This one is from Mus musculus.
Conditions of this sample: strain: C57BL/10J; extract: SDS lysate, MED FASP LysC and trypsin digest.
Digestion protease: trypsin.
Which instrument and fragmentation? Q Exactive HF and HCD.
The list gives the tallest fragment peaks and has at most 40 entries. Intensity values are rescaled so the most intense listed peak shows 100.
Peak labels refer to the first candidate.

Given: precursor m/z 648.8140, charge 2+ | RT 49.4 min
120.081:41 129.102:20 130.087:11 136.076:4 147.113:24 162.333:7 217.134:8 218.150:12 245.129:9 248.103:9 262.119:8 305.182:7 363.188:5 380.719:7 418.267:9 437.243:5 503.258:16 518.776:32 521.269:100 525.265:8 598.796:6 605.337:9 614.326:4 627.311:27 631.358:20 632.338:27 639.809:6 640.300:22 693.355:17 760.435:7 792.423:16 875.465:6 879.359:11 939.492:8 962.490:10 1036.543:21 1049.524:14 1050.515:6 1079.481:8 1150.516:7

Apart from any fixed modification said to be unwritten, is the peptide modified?
Yes. To report: carbamylation on the N-terminus.

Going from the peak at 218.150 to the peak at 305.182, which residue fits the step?
The observed gap, 87.032, agrees with the residue mass of serine (S), 87.032.

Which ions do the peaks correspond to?
147.113 -> y(1) +K; 218.150 -> y(2) +A; 305.182 -> y(3) +S; 418.267 -> y(4) +L; 760.435 -> y(7) +ARD; 380.719 -> y(7)++; 875.465 -> y(8) +D; 962.490 -> y(9) +S; 1049.524 -> y(10) +S; 525.265 -> y(10)++; 598.796 -> y(11)++ +F; 248.103 -> b(2) +(+43.01)-GF; 879.359 -> b(8); 1079.481 -> b(10) +LS; 1150.516 -> b(11) +A; 129.102 -> y(1)-H2O; 130.087 -> y(1)-NH3; 639.809 -> parent-H2O++; 640.300 -> parent-NH3++; 120.081 -> immonium F

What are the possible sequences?
(+43.01)-GFSSDARDLSAK - 0.85; else none of these - 0.15

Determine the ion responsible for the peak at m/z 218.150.
The peak at m/z 218.150 comes from y(2), that is, the last 2 residues (AK), charge 1+.

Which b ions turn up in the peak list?
b2, b8, b10 and b11.